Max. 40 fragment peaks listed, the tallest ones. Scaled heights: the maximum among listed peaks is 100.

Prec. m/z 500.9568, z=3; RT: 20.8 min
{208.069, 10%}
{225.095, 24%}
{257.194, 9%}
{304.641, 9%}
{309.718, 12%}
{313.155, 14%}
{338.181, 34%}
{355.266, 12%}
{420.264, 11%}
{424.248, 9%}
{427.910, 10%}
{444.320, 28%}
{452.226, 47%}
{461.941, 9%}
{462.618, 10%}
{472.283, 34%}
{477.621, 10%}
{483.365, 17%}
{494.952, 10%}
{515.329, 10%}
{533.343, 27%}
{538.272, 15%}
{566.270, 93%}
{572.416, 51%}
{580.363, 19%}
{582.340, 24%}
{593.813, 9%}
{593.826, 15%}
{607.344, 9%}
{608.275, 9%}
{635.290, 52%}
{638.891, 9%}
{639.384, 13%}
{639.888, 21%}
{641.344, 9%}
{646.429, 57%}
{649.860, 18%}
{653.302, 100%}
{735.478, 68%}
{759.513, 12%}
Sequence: SHLNNSIYKKLLA (firm)
Formula: C68H113N19O19; Error: +1.7 ppm; Explained intensity: 66%; Backbone bonds with an ion: 9 of 12; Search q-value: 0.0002; Protein match: Proteinase-activated receptor 1 (F2r, P30558); Protein's organism: Mus musculus
Identified fragments: 653.302 -> b6+, 566.270 -> b5+, 735.478 -> y6+, 635.290 -> b6-H2O+, 572.416 -> y5+, 452.226 -> b4+, 338.181 -> b3+, 444.320 -> y4+, 533.343 -> int(IYKK), 225.095 -> b2+, 582.340 -> y10++, 649.860 -> b11++, 483.365 -> int(KKLL), 538.272 -> a5+, 420.264 -> int(YKK), 494.952 -> prec-H2O+++, 638.891 -> y11++, 641.344 -> b11-NH3++

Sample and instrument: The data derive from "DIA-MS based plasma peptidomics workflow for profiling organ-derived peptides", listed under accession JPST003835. The sample under study is from Mus musculus. Sample conditions: material: kidney; extract: endogenous peptide extract. Enzyme: none (no digestion step). Measured on timsTOF HT.